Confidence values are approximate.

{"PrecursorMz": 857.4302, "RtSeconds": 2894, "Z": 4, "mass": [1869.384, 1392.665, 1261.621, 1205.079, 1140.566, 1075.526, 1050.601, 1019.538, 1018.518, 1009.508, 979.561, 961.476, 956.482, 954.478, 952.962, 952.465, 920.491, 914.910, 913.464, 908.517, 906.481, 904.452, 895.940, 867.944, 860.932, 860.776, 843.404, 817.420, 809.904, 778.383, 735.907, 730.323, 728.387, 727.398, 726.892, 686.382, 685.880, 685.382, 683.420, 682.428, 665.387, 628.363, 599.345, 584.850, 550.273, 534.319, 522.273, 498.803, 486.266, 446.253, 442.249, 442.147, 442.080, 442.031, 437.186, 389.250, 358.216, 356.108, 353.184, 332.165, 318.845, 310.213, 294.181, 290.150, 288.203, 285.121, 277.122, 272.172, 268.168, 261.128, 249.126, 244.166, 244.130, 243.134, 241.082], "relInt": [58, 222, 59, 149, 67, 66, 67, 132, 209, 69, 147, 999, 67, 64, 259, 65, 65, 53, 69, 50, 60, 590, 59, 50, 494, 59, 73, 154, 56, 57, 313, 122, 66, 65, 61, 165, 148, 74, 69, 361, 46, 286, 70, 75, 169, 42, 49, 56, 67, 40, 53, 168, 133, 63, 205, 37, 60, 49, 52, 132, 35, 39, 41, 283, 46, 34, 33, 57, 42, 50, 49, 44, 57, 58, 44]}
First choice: AFAM(ox)IIDKLEEDINSSM(diox)TNSTAASRPPVTLR, probability 90%
PTMs: oxidation on M4 and dioxidation on M17
Elemental formula: C144H240N40O52S2
Source protein: Poly(rC)-binding protein 1 (PCBP1, Q15365)
Residues: 71-101
Measured neutral mass: 3425.692 Da
Peak annotations:
- 961.476: y18++
- 904.452: y17++
- 860.932: y16++
- 682.428: y6
- 735.907: y14++
- 628.363: y12++
- 290.150: b3
- 952.962: y18-NH3++
- 1392.665: b12
- 437.186: b4
- 550.273: b5
- 817.420: y15++
- 979.561: y9-NH3
- 332.165: int AM(ox)I
- 584.850: y11++
- 685.382: y13++
- 1009.508: y19-NH3++
- 1050.601: y10-NH3
- 1075.526: y20++
- 952.465: y18-H2O++
- 727.398: y14-NH3++
- 726.892: y14-H2O++
- 906.481: b8
- 895.940: y17-NH3++
- 243.134: int LE
- 778.383: b7
- 244.130: int DK
- 498.803: y9++
- 261.128: int M(ox)I
- 522.273: a5
- 288.203: y2
- 534.319: y10++
- 294.181: int PPV
- 389.250: y3

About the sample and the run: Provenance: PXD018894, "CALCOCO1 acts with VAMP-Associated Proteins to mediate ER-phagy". The sample under study is from Homo sapiens. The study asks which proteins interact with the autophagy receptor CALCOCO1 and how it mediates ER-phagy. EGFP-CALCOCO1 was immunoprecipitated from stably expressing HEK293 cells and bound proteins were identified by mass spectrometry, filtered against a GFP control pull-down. Recorded for this sample: strain: Flp-In T-REx HEK293; material: cell lysate; genotype: stable expression of EGFP-CALCOCO1; treatment: bait: EGFP-CALCOCO1; extract: GFP immunoprecipitate. Enzymatic digestion was performed using trypsin. Acquisition details: instrument Q Exactive, fragmentation HCD.